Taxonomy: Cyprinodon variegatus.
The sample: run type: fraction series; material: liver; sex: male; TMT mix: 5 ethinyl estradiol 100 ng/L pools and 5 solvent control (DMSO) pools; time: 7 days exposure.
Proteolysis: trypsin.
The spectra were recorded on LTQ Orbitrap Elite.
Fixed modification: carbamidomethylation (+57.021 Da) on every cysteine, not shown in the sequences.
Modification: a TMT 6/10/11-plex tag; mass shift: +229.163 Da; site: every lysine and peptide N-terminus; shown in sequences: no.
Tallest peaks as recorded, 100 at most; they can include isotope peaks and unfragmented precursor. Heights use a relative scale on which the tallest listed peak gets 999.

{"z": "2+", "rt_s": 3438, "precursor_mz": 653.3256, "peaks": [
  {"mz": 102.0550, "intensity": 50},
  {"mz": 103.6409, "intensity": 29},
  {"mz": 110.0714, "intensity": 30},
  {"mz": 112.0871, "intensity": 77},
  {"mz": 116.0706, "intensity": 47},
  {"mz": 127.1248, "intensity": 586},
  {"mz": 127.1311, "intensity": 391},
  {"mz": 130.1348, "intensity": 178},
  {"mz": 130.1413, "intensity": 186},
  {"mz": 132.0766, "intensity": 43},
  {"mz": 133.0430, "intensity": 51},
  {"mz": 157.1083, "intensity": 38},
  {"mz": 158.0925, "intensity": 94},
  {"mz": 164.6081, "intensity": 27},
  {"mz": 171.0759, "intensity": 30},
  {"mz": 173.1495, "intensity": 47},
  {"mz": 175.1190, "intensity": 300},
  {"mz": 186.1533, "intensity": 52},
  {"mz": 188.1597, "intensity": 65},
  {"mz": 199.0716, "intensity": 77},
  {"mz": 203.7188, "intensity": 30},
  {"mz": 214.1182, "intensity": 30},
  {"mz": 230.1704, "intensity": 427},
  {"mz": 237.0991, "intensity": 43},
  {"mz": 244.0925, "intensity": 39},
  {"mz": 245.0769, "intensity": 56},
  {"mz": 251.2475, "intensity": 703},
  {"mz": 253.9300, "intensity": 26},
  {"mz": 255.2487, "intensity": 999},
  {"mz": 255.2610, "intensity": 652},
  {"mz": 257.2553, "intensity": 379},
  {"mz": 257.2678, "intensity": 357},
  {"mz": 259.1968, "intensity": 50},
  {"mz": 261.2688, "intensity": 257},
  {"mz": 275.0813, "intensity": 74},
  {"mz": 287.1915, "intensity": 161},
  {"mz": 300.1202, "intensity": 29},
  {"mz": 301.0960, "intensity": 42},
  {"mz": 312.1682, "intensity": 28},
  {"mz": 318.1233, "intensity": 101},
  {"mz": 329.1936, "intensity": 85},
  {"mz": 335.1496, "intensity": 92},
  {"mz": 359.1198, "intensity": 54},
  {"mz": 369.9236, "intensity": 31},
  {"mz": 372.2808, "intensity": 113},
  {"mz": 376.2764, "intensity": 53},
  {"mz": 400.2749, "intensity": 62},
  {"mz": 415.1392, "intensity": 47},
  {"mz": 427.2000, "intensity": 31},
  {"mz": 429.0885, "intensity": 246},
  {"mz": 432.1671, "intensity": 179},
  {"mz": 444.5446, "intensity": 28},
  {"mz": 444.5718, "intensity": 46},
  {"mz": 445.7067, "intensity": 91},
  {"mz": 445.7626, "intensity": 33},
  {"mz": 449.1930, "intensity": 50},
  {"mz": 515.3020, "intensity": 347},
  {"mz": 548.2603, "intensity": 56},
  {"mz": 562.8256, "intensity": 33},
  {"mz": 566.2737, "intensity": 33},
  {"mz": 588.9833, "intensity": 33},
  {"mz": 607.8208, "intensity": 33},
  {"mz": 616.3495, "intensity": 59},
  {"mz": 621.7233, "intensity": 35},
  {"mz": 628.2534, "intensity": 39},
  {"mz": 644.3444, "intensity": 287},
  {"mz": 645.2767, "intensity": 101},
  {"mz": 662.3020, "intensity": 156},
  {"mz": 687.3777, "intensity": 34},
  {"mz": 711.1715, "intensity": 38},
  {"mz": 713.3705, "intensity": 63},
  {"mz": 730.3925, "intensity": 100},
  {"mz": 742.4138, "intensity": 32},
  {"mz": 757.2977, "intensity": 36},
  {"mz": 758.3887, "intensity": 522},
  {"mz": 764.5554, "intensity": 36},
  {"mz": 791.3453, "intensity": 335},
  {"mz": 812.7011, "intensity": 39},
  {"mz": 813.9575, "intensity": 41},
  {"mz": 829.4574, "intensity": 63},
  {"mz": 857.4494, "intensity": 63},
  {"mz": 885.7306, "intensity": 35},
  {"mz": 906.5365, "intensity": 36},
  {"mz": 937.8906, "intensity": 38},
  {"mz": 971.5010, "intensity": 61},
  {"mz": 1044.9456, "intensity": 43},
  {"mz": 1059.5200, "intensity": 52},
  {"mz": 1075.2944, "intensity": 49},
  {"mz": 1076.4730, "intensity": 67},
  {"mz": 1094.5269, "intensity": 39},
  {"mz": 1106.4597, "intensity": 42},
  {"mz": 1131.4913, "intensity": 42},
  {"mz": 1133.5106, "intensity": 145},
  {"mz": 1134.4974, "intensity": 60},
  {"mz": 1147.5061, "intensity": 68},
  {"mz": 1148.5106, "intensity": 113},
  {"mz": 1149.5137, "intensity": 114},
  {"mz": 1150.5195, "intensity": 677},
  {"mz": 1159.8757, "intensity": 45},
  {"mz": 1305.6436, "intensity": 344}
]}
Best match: GIDENVNCR
Confidence: 99%
Modifications: only the fixed ones; Theoretical neutral mass: 1304.6346 Da; Precursor error: +1.6 ppm; Share of listed intensity explained: 45%; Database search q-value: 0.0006; Protein: P53 apoptosis effector related to pmp22 (A0A3Q2D6N3); Protein positions: 55-63; Observed mass: 1304.637 Da; Residues the ladder does not order: none
Fragment matches:
reporter: 127.1248
b5: 758.3887
tag ion: 230.1704
reporter: 127.1311
b3: 515.3020
prec: 1305.6436
y6: 791.3453
y1: 175.1190
b4: 644.3444
reporter: 130.1413
y3-NH3: 432.1671
reporter: 130.1348
b1: 287.1915
y5: 662.3020
a2: 372.2808
y5-NH3: 645.2767
y2-NH3: 318.1233
a5: 730.3925
y1-NH3: 158.0925
y2: 335.1496
imm. R-NH3: 112.0871
a6: 829.4574
b6: 857.4494
b2: 400.2749
b7: 971.5010
a4: 616.3495
y4: 548.2603
internal-DEN: 359.1198
imm. C(cam): 133.0430
imm. E: 102.0550
a1: 259.1968
y3: 449.1930
y1-H2O: 157.1083